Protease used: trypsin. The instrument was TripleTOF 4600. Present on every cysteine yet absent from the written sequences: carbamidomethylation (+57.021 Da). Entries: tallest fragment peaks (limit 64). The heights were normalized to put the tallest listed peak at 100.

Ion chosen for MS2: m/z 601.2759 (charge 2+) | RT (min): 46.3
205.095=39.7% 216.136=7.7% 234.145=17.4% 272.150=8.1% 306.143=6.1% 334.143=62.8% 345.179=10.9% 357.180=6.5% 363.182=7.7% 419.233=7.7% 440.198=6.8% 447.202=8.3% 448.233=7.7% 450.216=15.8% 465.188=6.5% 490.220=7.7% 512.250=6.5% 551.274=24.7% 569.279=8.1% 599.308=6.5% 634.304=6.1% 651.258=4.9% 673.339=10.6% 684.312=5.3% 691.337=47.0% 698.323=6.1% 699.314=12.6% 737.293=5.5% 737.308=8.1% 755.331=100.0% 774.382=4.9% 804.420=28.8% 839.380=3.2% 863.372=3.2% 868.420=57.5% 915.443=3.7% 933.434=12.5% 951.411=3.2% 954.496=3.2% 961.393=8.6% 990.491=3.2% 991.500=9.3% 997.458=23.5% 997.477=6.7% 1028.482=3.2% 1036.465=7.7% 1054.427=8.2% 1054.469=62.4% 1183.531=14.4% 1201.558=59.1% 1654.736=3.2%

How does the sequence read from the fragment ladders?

Charge 2+ and m/z 601.2759 put the neutral mass of the precursor at 1200.537 Da.

y series from the C-terminal end, starting value H2O + H+ (19.018):
y2 234.145: +215.127 = tentatively K + S, order unknown
y3 363.182: +129.037 = E
y4 450.216: +87.034 = S
y5 551.274: +101.058 = T
y7 755.331: +204.057 = tentatively G + M(+15.99), order unknown
y8 868.420: +113.089 = L/I
y9 997.458: +129.038 = E
y10 1054.469: +57.011 = G
Between the last y ion and the whole peptide (MH+): 147.08 = F

b series, read from the N-terminus, beginning at a proton (1.007):
b2 205.095: +204.088 = tentatively F + G, order unknown
b3 334.143: +129.048 = E

Reading, N- to C-terminus: FGEL[204.057]TSE[215.127] (unresolved stretches are given as masses). Leu and Ile weigh the same, so both are written L.

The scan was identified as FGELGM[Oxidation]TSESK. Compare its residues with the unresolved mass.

204.057: GM[Oxidation], 204.057 by calculation
215.127: SK, 215.127 by calculation
Peptide mass: 1200.533 Da (calculated).

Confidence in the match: 99%
Ion assignments: y7 755.33 | b3 334.14 | y10 1054.47 | y8 868.42 | b2 205.10 | y5 551.27 | y9 997.46 | y2 234.15 | y4 450.22 | y3-H2O 345.18 | precursor-CH4SO(2+) 569.28 | y7-H2O 737.31 | y2-H2O 216.14 | y3 363.18 | y9-H2O(2+) 490.22 | y10-H2O 1036.47 | int(GELG) 357.18 | a3 306.14 | y6-CH4SO 634.30